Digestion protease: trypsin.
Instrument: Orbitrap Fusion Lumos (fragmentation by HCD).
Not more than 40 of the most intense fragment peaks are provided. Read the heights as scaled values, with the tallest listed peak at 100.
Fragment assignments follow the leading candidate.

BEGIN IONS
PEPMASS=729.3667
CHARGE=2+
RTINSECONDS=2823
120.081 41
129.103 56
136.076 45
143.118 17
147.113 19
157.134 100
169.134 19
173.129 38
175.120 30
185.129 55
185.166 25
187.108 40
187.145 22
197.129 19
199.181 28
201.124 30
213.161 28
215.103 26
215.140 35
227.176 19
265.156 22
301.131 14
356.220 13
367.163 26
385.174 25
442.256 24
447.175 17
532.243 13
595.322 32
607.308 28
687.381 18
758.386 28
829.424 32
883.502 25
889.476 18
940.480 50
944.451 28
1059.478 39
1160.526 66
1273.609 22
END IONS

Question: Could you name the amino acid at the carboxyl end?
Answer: That is arginine (R).

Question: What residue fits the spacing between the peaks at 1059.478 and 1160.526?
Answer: Observed difference: 101.048. Matching residue: threonine (T). Residue mass: 101.048.

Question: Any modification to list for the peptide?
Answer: Modifications to report: none.

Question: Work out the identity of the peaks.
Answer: 175.120 is y1+ +R | 595.322 is y5+ | 758.386 is y6+ +Y | 829.424 is y7+ +A | 944.451 is y8+ +D | 1059.478 is y9+ +D | 1160.526 is y10+ +T | 1273.609 is y11+ +I | 185.129 is b2+ +AI | 157.134 is a2+ | 136.076 is Y immonium

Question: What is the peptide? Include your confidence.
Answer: AIITDDAYGYSLR - very strong

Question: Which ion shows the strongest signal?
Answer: m/z 157.134 is assigned as a2+, that is, the first 2 residues (AI), charge 1+, minus CO.

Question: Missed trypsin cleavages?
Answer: No missed sites.

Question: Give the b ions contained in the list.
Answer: b2.